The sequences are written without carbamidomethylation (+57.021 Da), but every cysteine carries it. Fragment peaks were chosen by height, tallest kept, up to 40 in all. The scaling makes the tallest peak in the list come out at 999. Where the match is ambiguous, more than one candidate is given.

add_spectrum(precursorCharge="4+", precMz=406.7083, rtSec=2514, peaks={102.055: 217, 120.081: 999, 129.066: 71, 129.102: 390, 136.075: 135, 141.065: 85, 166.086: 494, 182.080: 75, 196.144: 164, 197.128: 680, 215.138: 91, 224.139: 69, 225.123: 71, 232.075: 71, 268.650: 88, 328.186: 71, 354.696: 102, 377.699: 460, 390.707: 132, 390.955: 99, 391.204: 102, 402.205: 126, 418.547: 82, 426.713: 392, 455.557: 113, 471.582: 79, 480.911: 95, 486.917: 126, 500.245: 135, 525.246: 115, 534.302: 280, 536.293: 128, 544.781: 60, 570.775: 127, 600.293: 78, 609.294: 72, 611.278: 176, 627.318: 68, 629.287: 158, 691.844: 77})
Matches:
1. QLEIDRDTKKCAF	0.99
Mods: only the fixed ones | Precursor error: -2.8 ppm | Matched intensity: 51% | Organism: Homo sapiens | Measured neutral mass: 1622.804 Da | Order taken from the database: Q1-L2, D5-D7, T8-K9, K10-A12
Labelled peaks: 166.086 is y1; 525.246 is y4; 377.699 is y6++; 570.775 is y9++; 627.318 is y10++; 418.547 is y10+++; 691.844 is y11++; 486.917 is b12+++; 224.139 is b2-H2O; 225.123 is b2-NH3; 426.713 is b7-H2O++; 402.205 is parent-H2O++++; 232.075 is int(CA); 500.245 is int(IDRD); 102.055 is imm(E); 120.081 is imm(F)

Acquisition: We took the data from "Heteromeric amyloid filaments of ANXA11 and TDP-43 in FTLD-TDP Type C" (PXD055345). In terms of species, the sample is from Homo sapiens. Sample conditions: material: prefrontal cortex, sarkosyl-insoluble filament extract; clinical group: FTLD-TDP type C; extract: sarkosyl-insoluble, chymotrypsin digest; fraction: 1. The protease used was chymotrypsin. Spectra were recorded on Q Exactive Plus using HCD fragmentation.